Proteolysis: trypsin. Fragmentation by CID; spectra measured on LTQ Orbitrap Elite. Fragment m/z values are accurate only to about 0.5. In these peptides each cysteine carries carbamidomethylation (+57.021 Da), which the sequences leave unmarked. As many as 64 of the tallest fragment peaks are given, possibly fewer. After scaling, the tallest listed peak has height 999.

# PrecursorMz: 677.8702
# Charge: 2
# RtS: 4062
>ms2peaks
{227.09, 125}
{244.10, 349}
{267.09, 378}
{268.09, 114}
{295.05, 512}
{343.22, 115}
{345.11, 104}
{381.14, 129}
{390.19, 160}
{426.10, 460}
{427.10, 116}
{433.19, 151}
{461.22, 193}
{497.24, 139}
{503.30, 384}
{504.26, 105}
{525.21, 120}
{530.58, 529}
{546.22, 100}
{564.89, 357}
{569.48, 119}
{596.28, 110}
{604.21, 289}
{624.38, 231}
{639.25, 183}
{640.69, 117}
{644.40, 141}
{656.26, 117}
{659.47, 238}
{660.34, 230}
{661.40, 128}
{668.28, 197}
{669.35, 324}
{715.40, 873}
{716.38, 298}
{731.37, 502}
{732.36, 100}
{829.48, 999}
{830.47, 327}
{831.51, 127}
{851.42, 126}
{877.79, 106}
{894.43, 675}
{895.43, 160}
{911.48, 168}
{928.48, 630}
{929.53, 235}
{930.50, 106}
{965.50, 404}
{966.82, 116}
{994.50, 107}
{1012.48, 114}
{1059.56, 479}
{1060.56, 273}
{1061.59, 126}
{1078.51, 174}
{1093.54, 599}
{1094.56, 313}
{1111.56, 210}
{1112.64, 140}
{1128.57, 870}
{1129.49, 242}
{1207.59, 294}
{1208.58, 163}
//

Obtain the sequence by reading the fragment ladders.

With a charge of 2+, the precursor at m/z 677.8702 amounts to 1353.726 Da as a neutral molecule.

The y series is read from the C-terminus and starts from water plus a proton (19.018):
y2 244.10: +225.08 = possibly K/Q + P (order not shown)
y3 343.22: +99.12 = V
y? 644.40: +301.18 = possibly D + W (order not shown)
y? 731.37: +86.97 = S
y? 894.43: +163.06 = Y
y? 965.50: +71.07 = A
y? 1128.57: +163.07 = Y
Difference between MH+ and the last y ion: 226.16 = possibly E + P, or L/I + L/I (order not shown)

The b-ion series, read from the N-terminus, with a start of 1.007 (one proton):
b? 390.19: +389.18 = residues not identified by this step
b? 461.22: +71.03 = A
b? 624.38: +163.16 = Y
b? 911.48: +287.10 = possibly M + R, or T + W (order not shown)
b? 1012.48: +101.00 = T
b? 1111.56: +99.08 = V
The whole peptide (MH+ - H2O) lies 225.16 above the last b ion, matching possibly K/Q + P (order not shown)

From b 911.48, y 644.40 and the neutral mass: 200.14 = possibly A + E, or L/I + S, or T + V (order not shown)

The steps fix [226.16]YAYS[200.14]TV[225.08], where a mass stands for residues that they leave open.

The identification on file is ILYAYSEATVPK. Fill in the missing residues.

The gap of 226.16 is IL, calculated 226.168.
The gap of 200.14 is EA, calculated 200.080.
The gap of 225.08 is PK, calculated 225.148.
Whole peptide: calculated 1353.718 Da, measured 1353.726.

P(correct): 90%
Labelled peaks: 244.10 y2 +PK | 343.22 y3 +V | 644.40 y6 +EAT | 731.37 y7 +S | 894.43 y8 +Y | 965.50 y9 +A | 1128.57 y10 +Y | 564.89 y10^2 | 390.19 b3 +ILY | 461.22 b4 +A | 624.38 b5 +Y | 911.48 b8 +SEA | 1012.48 b9 +T | 1111.56 b10 +V | 994.50 b9-18 | 1093.54 b10-18 | 433.19 a4 | 596.28 a5 | 227.09 b2 or y2-17 | 732.36 y7+i | 895.43 y8+i | 1094.56 b10-18+i | 1112.64 b10+i | 1129.49 y10+i